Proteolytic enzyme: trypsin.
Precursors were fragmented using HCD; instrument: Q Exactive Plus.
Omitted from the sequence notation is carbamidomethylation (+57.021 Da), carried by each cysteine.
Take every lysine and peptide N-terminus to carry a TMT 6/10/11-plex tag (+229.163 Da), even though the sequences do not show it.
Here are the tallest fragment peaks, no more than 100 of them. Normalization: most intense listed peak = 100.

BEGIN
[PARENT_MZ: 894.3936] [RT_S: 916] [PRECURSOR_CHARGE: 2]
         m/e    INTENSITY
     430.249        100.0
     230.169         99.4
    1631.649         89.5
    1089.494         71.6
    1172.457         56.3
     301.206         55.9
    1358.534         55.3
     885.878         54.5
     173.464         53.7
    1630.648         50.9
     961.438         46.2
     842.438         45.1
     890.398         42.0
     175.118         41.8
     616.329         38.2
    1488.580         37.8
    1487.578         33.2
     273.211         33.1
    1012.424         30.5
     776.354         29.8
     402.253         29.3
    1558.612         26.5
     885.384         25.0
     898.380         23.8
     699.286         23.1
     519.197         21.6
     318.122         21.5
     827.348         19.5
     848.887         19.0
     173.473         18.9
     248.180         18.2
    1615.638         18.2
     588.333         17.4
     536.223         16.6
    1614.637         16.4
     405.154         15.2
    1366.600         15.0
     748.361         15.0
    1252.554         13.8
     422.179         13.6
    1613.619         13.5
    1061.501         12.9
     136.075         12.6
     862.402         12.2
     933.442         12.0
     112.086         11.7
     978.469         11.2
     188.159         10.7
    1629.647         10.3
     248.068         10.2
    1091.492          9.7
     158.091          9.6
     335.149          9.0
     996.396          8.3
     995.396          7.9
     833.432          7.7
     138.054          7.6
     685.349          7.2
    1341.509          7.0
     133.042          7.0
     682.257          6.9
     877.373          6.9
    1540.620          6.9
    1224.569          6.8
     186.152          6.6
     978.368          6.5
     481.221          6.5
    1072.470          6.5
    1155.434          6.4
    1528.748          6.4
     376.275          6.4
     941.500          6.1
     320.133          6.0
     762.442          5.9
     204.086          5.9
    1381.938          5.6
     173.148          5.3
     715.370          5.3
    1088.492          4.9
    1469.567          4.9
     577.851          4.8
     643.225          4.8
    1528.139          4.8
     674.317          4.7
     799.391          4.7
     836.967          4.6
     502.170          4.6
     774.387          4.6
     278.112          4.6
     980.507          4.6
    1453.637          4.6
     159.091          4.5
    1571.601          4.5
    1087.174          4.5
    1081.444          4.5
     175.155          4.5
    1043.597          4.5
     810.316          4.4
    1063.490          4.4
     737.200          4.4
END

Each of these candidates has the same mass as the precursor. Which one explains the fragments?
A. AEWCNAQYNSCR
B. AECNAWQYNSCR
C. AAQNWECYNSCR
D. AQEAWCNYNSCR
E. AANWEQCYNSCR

Answer: A (AEWCNAQYNSCR). How many b and y ions does each candidate match? 21 for A, 15 for B, 11 for C, 11 for D and 11 for E.

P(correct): 99%
Ions assigned: 175.12 y1; 335.15 y2; 422.18 y3; 536.22 y4; 699.29 y5; 827.35 y6; 898.38 y7; 1012.42 y8; 1172.46 y9; 1358.53 y10; 1487.58 y11; 301.21 b1; 430.25 b2; 616.33 b3; 776.35 b4; 890.40 b5; 961.44 b6; 1089.49 b7; 1252.55 b8; 1366.60 b9; 1453.64 b10; 158.09 y1-NH3; 318.12 y2-NH3; 405.15 y3-NH3; 519.20 y4-NH3; 682.26 y5-NH3; 810.32 y6-NH3; 995.40 y8-NH3; 1155.43 y9-NH3; 1341.51 y10-NH3; 1469.57 y11-H2O; 1072.47 b7-NH3; 273.21 a1; 402.25 a2; 588.33 a3; 748.36 a4; 862.40 a5; 933.44 a6; 1061.50 a7; 1224.57 a8; 885.38 precursor-H2O++; 885.88 precursor-NH3++; 248.07 internal SC; 278.11 internal YN; 112.09 imm. R-NH3; 133.04 imm. C(cam); 136.08 imm. Y; 159.09 imm. W; 230.17 cleaved tag; 996.40 y8-NH3 iso1; 1488.58 y11 iso1